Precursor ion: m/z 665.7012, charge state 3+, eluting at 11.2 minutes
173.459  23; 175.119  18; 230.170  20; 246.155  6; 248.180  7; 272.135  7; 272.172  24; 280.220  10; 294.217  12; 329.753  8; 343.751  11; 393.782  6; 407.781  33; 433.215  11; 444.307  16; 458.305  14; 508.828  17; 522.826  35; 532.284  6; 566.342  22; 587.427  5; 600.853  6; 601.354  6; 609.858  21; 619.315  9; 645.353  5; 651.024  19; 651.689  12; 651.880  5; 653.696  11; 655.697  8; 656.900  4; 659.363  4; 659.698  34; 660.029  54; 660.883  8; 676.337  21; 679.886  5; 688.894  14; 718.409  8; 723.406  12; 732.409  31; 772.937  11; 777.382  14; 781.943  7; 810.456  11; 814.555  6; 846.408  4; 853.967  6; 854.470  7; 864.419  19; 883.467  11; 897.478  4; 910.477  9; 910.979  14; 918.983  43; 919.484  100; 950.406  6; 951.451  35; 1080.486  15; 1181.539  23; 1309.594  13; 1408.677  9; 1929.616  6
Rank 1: (tmt)-K(tmt)VQTESSTGSVGSNR [firm, 99%]
Formula: C76[13C]8H145N23[15N]2O30; Calculated mass: 1994.0798 Da; Share of listed intensity explained: 60%
Peak annotations: 175.119 y1, 230.170 cleaved tag, 272.135 y2-NH3, 294.217 b1++, 343.751 b2++, 407.781 b3++, 433.215 y4, 458.305 b4++, 522.826 b5++, 532.284 y5, 566.342 b6++, 587.427 b1, 600.853 b7-H2O++, 601.354 b7-H2O++ isotope, 609.858 b7++, 619.315 y6, 659.698 parent-H2O+++, 660.029 parent-NH3+++, 676.337 y7, 679.886 b9-H2O++, 688.894 b9++, 723.406 b10-H2O++, 732.409 b10++, 772.937 b11-H2O++, 777.382 y8, 781.943 b11++, 810.456 b12++, 814.555 b3, 846.408 y9-H2O, 853.967 b13++, 854.470 b13++ isotope, 864.419 y9, 951.451 y10, 1080.486 y11, 1181.539 y12, 1309.594 y13, 1408.677 y14

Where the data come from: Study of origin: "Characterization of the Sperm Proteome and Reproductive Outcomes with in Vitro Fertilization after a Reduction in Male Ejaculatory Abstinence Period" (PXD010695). The sample is from Homo sapiens. Recorded for this sample: material: sperm from semen; clinical group: normal. Proteolytic enzyme: trypsin. Which instrument and fragmentation? Orbitrap Fusion and HCD.